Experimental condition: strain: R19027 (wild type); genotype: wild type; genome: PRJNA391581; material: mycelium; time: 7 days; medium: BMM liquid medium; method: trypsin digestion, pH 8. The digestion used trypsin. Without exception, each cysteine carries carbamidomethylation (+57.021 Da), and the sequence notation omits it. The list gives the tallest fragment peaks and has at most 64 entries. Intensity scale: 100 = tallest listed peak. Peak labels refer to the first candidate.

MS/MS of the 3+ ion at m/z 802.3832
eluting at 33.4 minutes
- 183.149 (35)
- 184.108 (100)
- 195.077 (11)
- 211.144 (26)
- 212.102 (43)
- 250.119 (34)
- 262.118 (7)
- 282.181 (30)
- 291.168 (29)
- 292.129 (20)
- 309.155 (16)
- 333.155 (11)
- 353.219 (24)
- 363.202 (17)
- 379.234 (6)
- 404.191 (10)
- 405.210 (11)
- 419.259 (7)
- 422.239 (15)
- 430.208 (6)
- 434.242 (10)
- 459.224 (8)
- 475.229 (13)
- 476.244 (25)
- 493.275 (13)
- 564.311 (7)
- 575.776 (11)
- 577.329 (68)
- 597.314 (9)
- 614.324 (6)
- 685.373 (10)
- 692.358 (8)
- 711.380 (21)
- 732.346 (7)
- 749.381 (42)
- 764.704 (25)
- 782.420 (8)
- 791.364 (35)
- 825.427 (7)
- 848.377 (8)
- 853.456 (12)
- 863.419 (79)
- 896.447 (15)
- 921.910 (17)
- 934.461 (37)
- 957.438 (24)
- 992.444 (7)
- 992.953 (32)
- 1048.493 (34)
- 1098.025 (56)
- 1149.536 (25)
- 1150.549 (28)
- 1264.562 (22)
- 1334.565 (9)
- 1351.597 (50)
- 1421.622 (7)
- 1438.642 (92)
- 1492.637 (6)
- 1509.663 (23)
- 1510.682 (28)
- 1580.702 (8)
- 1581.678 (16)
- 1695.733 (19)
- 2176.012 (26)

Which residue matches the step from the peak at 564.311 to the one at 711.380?
Gap: 147.069 | Match: phenylalanine (F) | Residue mass: 147.068

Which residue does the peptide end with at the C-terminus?
That is lysine (K).

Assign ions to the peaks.
y3 +GSK = 291.168, y4 +K = 419.259, y6 +GT = 577.329, y7 +D = 692.358, y8 +G = 749.381, y9 +N = 863.419, y10 +A = 934.461, y11 +N = 1048.493, y12 +T = 1149.536, y13 +D = 1264.562, y14 +S = 1351.597, y15 +S = 1438.642, y16 +A = 1509.663, y17 +A = 1580.702, y21(2+) = 992.444, b2 +NP = 212.102, b3 +P = 309.155, b4 +L = 422.239, b5 +A = 493.275, b6 +A = 564.311, b7 +F = 711.380, b8 +N = 825.427, b9 +A = 896.447, y8-NH3 = 732.346, y10-NH3(2+) = 459.224, y14-NH3 = 1334.565, y15-NH3 = 1421.622, y16-NH3 = 1492.637, y23-H2O = 2176.012, b2-NH3 = 195.077, b3-NH3 = 292.129, b4-NH3 = 405.210, b5-NH3 = 476.244, a2 = 184.108, internal PL-CO = 183.149, internal PL = 211.144, internal FN = 262.118, internal PLA = 282.181, internal AFN = 333.155, internal PLAA = 353.219, internal PPLA = 379.234, internal AAFN = 404.191, internal PLAAFN = 614.324, y12 iso1 = 1150.549

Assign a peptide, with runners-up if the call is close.
#1 NPPLAAFNAASSDTNANGDGTKGSK (firm, 99%)

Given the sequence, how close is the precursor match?
The theoretical value, m/z 802.3824, yields a relative error of +0.9 ppm.

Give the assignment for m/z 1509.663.
m/z: 1509.663 | Ion: y16 | Description: the last 16 residues (ASSDTNANGDGTKGSK), charge 1+